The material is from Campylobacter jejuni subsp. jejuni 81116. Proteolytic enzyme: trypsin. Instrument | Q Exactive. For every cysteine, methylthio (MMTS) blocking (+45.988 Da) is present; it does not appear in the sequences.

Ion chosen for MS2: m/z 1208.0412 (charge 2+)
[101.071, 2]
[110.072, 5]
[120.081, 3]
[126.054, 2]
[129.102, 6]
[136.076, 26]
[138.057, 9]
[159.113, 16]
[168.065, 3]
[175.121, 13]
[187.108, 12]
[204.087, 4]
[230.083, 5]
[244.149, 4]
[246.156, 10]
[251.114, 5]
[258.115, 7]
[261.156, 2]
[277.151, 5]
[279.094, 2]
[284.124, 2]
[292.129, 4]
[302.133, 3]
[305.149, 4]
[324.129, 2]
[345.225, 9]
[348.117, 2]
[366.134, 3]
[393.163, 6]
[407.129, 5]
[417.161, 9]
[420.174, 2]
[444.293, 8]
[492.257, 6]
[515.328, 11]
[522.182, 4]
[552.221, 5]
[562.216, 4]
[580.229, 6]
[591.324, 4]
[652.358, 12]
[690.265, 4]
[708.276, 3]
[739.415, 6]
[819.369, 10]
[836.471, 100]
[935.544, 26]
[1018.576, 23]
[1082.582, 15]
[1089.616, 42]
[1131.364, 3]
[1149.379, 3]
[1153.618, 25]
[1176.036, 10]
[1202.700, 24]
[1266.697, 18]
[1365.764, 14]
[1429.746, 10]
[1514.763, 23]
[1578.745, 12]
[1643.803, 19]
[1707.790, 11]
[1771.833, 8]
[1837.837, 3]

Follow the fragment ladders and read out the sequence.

Given a precursor m/z of 1208.0412 and a charge of 2+, the neutral mass equals 2414.068 Da.

y series, reading in from the C-terminus, initial value water plus a proton (19.018):
y1 175.121: +156.103 = R
y2 246.156: +71.035 = A
y3 345.225: +99.069 = V
y4 444.293: +99.068 = V
y5 515.328: +71.035 = A
y7 739.415: +224.087 = a gap that fits H + S (order open)
y8 836.471: +97.056 = P
y9 935.544: +99.073 = V
y10 1082.582: +147.038 = M(+15.99)
y11 1153.618: +71.036 = A
y12 1266.697: +113.079 = L/I
y13 1429.746: +163.049 = Y
y14 1578.745: +148.999 = C(+45.99)
y15 1707.790: +129.045 = E
What is left from the last y ion to MH+: 707.29 = a stretch that the mass alone does not identify

b series, read from the N-terminus, beginning at a proton (1.007):
b2 187.108: +186.101 = a gap that fits S + V (order open)
b3 302.133: +115.025 = D
b4 417.161: +115.028 = D
b5 580.229: +163.068 = Y
b6 708.276: +128.047 = Q
b? 1149.379: +441.103 = a stretch that the mass alone does not identify

Combined: [186.101 Da]DDYQECYLAM(+15.99)VP[224.087 Da]AVVAR. These steps give only the mass of each gap. Read L as L or I.

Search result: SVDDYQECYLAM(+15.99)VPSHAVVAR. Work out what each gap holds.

186.101 Da is SV, whose residues add up to 186.100.
224.087 Da is SH, whose residues add up to 224.091.
Calculated mass 2414.070 Da; observed 2414.068 Da.

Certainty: 0.99
Fragment annotation: [(101.071, "Q immonium"), (110.072, "H immonium"), (136.076, "Y immonium"), (159.113, "a2+"), (175.121, "y1+"), (187.108, "b2+"), (246.156, "y2+"), (279.094, "internal-DY"), (284.124, "b3-H2O+"), (292.129, "internal-YQ"), (302.133, "b3+"), (345.225, "y3+"), (417.161, "b4+"), (444.293, "y4+"), (492.257, "internal-PSHAV"), (515.328, "y5+"), (522.182, "internal-DDYQ"), (562.216, "b5-H2O+"), (580.229, "b5+"), (591.324, "internal-PSHAVV"), (690.265, "b6-H2O+"), (708.276, "b6+"), (739.415, "y7+"), (836.471, "y8+"), (935.544, "y9+"), (1018.576, "y10-CH4SO+"), (1082.582, "y10+"), (1089.616, "y11-CH4SO+"), (1131.364, "b9-H2O+"), (1149.379, "b9+"), (1153.618, "y11+"), (1176.036, "p-CH4SO++"), (1202.700, "y12-CH4SO+"), (1266.697, "y12+"), (1365.764, "y13-CH4SO+"), (1429.746, "y13+"), (1514.763, "y14-CH4SO+"), (1578.745, "y14+"), (1643.803, "y15-CH4SO+"), (1707.790, "y15+")]